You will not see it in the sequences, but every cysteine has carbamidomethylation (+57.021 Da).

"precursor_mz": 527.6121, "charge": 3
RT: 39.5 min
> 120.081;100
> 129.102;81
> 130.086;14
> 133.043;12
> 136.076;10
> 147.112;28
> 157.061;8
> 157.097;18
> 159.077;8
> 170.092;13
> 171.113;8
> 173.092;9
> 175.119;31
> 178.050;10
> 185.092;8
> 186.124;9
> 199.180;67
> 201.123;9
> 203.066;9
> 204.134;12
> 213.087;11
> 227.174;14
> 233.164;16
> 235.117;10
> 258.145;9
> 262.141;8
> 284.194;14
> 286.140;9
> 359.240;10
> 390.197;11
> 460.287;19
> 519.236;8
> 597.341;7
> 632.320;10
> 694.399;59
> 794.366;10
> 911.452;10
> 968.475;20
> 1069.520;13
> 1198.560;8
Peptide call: IIGVETGGCPHTAIR (confidence 0.99)
Modifications: only the fixed ones
Formula: C67H113N21O21S
Calculated monoisotopic mass: 1579.8141 Da
Error: +0.3 ppm
Intensity explained: 40%
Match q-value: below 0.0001
Protein match: Urease accessory protein UreG (ureG, Q06206)
Residues: 64-78
Species: Proteus mirabilis
Fragment ions: imm C(cam) 133.043; y1 175.119; a2 199.180; b2 227.174; b3 284.194; GVE internal 286.140; y3 359.240; y4 460.287; y5 597.341; y6 694.399; y8 911.452; y9 968.475; y10 1069.520; y11 1198.560

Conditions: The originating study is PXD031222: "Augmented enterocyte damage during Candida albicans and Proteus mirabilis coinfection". The study covers Candida albicans and Proteus mirabilis HI4320. Experimental condition: strain: HI4320; medium: KBM cell culture medium; treatment: none (unconditioned medium); time: 5 h. Protease used: trypsin. Mass spectrometer: Q Exactive HF.